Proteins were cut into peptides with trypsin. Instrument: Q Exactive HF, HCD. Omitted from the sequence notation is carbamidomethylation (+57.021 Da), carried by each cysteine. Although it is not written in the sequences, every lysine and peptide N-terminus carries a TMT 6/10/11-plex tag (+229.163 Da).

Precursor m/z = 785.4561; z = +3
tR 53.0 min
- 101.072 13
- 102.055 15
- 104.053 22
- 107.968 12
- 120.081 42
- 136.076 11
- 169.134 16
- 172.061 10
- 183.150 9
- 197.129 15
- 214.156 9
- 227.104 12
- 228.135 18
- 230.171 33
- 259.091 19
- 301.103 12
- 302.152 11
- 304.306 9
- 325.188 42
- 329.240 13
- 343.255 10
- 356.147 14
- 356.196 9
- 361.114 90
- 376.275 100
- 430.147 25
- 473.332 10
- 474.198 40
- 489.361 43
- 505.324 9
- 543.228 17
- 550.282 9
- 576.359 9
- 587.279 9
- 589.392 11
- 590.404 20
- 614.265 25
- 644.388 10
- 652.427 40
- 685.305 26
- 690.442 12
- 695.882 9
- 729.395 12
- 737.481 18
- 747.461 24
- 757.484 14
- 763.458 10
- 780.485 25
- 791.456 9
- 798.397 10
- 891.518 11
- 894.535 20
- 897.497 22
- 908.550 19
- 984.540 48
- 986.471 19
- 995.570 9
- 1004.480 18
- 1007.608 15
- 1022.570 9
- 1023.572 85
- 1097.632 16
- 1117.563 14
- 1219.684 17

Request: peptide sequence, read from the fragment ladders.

For precursor m/z 785.4561 and charge 3+: neutral mass 2353.346 Da.

With water plus a proton (19.018) as the starting point, the y ladder from the C-terminus reads:
y1 376.275: +357.257 = K(+229.16)
y2 489.361: +113.086 = L/I
y3 652.427: +163.066 = Y
y4 780.485: +128.058 = Q
y5 908.550: +128.065 = Q
y6 1007.608: +99.058 = V
Final y -> MH+: 1346.75 = an unresolved gap

b ions: N-terminus first, starting mass one proton (1.007):
b1 329.240: +328.233 = V with the terminal +229.16
b3 589.392: +260.152 = a gap that could be F + L/I
b4 690.442: +101.050 = T
b5 747.461: +57.019 = G
b6 894.535: +147.074 = F
b7 1023.572: +129.037 = E
b9 1219.684: +196.112 = a gap that could be P + V

The complement of y 1007.608 lies 128.07 from b 1219.684: Q

From these steps alone: V{260.152}TGFE{196.112}QVQQYLK. Mass does not tell L from I, so L stands for either.

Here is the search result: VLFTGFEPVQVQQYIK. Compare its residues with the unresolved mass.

LF accounts for the 260.152 gap (calc. 260.152).
PV accounts for the 196.112 gap (calc. 196.121).
Calculated mass 2353.345 Da; observed 2353.346 Da.

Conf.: high, 99%
Matched peaks: 101.072 -> immonium Q, 102.055 -> immonium E, 120.081 -> immonium F, 136.076 -> immonium Y, 230.171 -> intact tag, 325.188 -> int. PVQ, 329.240 -> b(1), 356.196 -> int. QVQ, 376.275 -> y(1), 489.361 -> y(2), 589.392 -> b(3), 652.427 -> y(3), 690.442 -> b(4), 747.461 -> b(5), 763.458 -> y(4)-NH3, 780.485 -> y(4), 891.518 -> y(5)-NH3, 894.535 -> b(6), 908.550 -> y(5), 1007.608 -> y(6), 1023.572 -> b(7), 1219.684 -> b(9)